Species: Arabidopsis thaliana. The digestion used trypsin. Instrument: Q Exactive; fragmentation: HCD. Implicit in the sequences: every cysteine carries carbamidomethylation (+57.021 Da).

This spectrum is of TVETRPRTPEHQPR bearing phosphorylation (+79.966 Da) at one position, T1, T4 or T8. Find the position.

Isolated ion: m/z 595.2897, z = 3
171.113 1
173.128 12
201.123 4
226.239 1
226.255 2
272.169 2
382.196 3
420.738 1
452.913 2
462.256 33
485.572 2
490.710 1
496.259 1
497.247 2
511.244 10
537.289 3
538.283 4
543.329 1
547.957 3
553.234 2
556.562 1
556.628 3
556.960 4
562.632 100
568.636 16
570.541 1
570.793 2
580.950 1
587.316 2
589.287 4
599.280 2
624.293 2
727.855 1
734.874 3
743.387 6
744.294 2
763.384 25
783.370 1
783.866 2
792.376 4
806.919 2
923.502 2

Supporting ion data: b7++ at 420.738, b5 at 587.316 and y9++ at 599.280. Fit: T8, not T4. Fits T8, not T1: b2 at 201.123, y9++ at 599.280 and y12++ at 792.376. The modification is placed on T8, which gives TVETRPRT(+79.97)PEHQPR.

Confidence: 99%
Fragment ions: 272.169: y2; 537.289: y4; 763.384: y6; 382.196: y6++; 599.280: y9++; 727.855: y11++; 485.572: y11+++; 792.376: y12++; 201.123: b2; 587.316: b5; 420.738: b7++; 511.244: b8++; 624.293: b10++; 743.387: y12-H3PO4++; 783.370: y12-H2O++; 783.866: y12-NH3++; 923.502: b8-H3PO4; 462.256: b8-H3PO4++; 173.128: a2; 562.632: parent-H3PO4+++; 589.287: parent-H2O+++